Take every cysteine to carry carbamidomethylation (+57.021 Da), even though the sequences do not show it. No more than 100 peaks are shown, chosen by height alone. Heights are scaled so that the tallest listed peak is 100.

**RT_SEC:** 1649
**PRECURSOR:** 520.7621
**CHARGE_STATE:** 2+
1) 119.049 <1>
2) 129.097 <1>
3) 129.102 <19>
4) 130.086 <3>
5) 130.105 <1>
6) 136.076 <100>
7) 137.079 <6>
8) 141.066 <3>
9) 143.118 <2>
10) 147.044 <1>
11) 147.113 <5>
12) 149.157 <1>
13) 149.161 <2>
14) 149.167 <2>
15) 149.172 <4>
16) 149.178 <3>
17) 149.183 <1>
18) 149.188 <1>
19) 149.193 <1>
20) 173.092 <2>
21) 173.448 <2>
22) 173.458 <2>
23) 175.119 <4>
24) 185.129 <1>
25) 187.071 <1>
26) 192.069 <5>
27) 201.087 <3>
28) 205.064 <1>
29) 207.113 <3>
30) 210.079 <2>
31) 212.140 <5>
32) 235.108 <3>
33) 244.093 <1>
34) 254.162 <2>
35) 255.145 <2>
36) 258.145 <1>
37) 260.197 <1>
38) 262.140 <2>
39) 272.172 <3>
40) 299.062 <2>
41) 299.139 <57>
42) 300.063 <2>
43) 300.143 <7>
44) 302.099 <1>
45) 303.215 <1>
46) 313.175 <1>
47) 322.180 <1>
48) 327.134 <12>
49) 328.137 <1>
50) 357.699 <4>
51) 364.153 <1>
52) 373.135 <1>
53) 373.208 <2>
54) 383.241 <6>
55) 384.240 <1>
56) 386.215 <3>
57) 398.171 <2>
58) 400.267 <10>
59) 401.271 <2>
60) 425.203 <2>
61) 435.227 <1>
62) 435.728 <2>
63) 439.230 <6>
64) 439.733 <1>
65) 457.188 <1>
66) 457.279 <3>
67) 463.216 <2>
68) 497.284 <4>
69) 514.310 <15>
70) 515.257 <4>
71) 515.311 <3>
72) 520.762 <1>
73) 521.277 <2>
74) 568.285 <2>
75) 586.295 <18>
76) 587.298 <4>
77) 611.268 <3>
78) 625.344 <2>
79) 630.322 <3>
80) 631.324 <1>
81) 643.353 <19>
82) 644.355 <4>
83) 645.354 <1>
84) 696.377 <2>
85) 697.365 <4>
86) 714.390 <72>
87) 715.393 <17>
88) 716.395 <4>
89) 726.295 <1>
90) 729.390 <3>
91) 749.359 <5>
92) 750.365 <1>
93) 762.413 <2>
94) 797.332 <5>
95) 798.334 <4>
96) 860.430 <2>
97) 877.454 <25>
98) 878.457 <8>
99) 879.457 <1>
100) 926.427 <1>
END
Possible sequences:
1) YYAENPRK, high
PTMs: none | Molecular formula: C47H69N13O14 | Monoisotopic mass: 1039.5087 Da | Explained intensity: 76% | Bonds covered: 7 of 7 | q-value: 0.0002 | From protein: 2-hydroxyglutaryl-CoA dehydratase D-component (hgdB, D5RC19) | Protein positions: 13-20 | Order not shown by the fragments: none
Ions assigned: 129.102 y1-H2O | 130.086 y1-NH3 | 130.105 y1-H2O+i | 136.076 immonium Y | 137.079 immonium Y+i | 147.113 y1 | 173.092 int. AE-CO | 201.087 int. AE | 207.113 int. YA-CO | 235.108 int. YA | 244.093 int. EN | 254.162 int. PR | 299.139 a2 | 300.143 a2+i | 303.215 y2 | 313.175 y5-H2O(2+) | 322.180 y5(2+) | 327.134 b2 | 328.137 b2+i | 357.699 y6(2+) | 364.153 int. YAE | 383.241 y3-NH3 | 398.171 b3 | 400.267 y3 | 401.271 y3+i | 439.230 y7(2+) | 439.733 y7(2+)+i | 497.284 y4-NH3 | 514.310 y4 | 515.311 y4+i | 520.762 precursor(2+) | 625.344 y5-H2O | 643.353 y5 | 644.355 y5+i | 645.354 y5+2i | 696.377 y6-H2O | 697.365 y6-NH3 | 714.390 y6 | 715.393 y6+i | 716.395 y6+2i | 860.430 y7-NH3 | 877.454 y7 | 878.457 y7+i | 879.457 y7+2i

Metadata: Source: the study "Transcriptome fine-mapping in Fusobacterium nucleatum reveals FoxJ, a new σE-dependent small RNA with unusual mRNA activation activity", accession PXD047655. Sample source (organism): Fusobacterium nucleatum subsp. nucleatum ATCC 23726. Sample conditions: strain: ATCC 23726; material: cells; genome: NZ_CP028109.1. Peptides were generated by digestion with trypsin. Setup: Orbitrap Fusion, HCD.